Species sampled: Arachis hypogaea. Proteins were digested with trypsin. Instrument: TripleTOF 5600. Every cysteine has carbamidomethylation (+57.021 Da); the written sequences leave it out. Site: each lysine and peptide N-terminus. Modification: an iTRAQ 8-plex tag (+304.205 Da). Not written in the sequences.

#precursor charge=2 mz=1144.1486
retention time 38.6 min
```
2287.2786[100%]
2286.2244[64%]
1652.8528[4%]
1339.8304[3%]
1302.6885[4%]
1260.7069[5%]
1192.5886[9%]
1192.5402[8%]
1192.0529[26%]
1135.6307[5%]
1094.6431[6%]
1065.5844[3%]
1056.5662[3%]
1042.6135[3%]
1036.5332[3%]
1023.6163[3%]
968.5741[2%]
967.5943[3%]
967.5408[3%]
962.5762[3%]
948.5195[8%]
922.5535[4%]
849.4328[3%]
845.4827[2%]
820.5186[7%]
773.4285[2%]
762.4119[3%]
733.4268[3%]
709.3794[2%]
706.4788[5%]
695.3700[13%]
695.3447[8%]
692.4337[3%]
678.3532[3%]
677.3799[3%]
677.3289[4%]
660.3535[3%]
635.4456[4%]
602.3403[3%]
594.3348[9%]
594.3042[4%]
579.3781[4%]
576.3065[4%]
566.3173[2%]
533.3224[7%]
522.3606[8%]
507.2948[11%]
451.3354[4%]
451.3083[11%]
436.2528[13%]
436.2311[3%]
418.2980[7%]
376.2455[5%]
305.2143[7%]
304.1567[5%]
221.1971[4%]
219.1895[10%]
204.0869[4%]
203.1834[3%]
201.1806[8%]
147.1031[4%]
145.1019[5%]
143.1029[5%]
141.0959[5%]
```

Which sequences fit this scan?
MASTPGVSATLFNALAK [almost certain, 99%]

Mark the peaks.
b1 436.25 | b4 695.37 | b2 507.29 | b7 948.52 | y2 522.36 | y5 820.52 | intact tag 305.21 | y4 706.48 | p-NH3²⁺ 1135.63 | b14 1652.85 | y3 635.45 | b11-H2O 1302.69 | b3-H2O 576.31 | b6 849.43 | y6 967.59 | a3 566.32

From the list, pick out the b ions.
b1, b2, b4, b6, b7 and b14.

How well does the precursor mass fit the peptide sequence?
We calculate m/z 1144.1506, so the error is -1.8 ppm.

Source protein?
ACT domain-containing protein (Ahy_B03g068763, A0A445AAT5), residues 514 to 530 (shared; other genes: 1).